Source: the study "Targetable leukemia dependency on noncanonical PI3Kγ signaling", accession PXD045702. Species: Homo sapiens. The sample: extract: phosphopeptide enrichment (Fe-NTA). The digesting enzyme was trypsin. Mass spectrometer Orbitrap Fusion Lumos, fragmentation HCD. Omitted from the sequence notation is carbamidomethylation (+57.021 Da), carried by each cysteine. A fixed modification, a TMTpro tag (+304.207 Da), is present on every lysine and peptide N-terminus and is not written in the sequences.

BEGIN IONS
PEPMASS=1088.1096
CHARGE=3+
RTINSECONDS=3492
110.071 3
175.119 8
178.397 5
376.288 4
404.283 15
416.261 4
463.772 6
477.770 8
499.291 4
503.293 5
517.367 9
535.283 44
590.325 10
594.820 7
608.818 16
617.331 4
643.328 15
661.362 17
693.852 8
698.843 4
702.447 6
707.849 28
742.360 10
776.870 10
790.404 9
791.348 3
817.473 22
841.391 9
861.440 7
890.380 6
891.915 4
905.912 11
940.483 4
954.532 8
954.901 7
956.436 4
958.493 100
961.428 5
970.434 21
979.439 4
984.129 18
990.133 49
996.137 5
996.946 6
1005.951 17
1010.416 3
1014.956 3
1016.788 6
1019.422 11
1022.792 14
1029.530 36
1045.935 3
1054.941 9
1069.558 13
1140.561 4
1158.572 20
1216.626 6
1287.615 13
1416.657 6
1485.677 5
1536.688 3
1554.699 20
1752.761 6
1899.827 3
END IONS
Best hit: VIGQDHDFS[Phospho]ES[Phospho]S[Phospho]EEEAPAEASSGALR
Estimated confidence: 0.99
Other possibilities: nothing close
Formula: C120[13C]7H200N33[15N]2O59P3
Monoisotopic mass: 3261.3114 Da
Precursor error: -1.4 ppm
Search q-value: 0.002
From protein: Nuclear autoantigen Sp-100 (SP100, P23497)
Residues: 399-424
Protein's organism: Homo sapiens
Order taken from the database: G3-Q4, S9-S12, G23-L25
What each peak is:
H immonium 110.071
y_1 175.119
a_1 376.288
b_1 404.283
y_4 416.261
b_6 2+ 477.770
y_5 503.293
b_2 517.367
b_7 2+ 535.283
y_6 590.325
b_8 2+ 608.818
b_9-H3PO4 2+ 643.328
y_7 661.362
b_4 702.447
b_10-H3PO4 2+ 707.849
y_8 790.404
b_11-H3PO4 2+ 791.348
b_5 817.473
y_9 861.440
y_10-H2O 940.483
b_6 954.532
y_10 958.493
y_11 1029.530
b_7 1069.558
y_12-H2O 1140.561
y_12 1158.572
b_8 1216.626
y_13 1287.615
y_14 1416.657
y_15-H3PO4 1485.677